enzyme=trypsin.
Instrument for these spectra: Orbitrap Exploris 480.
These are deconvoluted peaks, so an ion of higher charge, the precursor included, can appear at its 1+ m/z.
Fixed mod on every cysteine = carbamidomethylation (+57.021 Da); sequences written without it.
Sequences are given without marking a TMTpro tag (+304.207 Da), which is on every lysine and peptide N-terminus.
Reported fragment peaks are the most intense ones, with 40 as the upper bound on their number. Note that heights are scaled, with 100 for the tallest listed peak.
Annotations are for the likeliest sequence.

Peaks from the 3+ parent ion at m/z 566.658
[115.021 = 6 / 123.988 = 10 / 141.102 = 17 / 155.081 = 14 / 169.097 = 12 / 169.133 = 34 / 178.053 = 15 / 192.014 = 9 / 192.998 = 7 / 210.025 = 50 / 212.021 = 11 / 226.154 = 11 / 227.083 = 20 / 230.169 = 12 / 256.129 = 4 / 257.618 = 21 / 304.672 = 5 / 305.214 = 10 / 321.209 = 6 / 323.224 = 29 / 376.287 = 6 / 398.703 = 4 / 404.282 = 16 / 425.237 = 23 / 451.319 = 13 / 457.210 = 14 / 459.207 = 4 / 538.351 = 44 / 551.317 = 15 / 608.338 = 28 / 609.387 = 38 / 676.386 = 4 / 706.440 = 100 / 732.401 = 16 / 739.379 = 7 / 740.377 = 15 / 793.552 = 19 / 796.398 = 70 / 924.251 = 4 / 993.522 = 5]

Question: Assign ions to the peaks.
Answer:
451.319: y1+
538.351: y2+
609.387: y3+
706.440: y4+
404.282: b1+
551.317: b2+
608.338: b3+
739.379: b4+
796.398: b5+
732.401: b5-CH4SO+
376.287: a1+
141.102: internal PA-CO
155.081: internal GP
169.097: internal PA
256.129: internal PAS
305.214: cleaved tag

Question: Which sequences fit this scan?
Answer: VM[Oxidation]GMGPVPASK [99%]

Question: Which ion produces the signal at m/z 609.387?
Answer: Peak m/z 609.387 -> y3+: the last 3 residues (ASK), charge 1+.

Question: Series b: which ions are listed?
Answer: b1, b2, b3, b4 and b5.

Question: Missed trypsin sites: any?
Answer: Count: 0.

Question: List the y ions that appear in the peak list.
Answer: y1, y2, y3 and y4.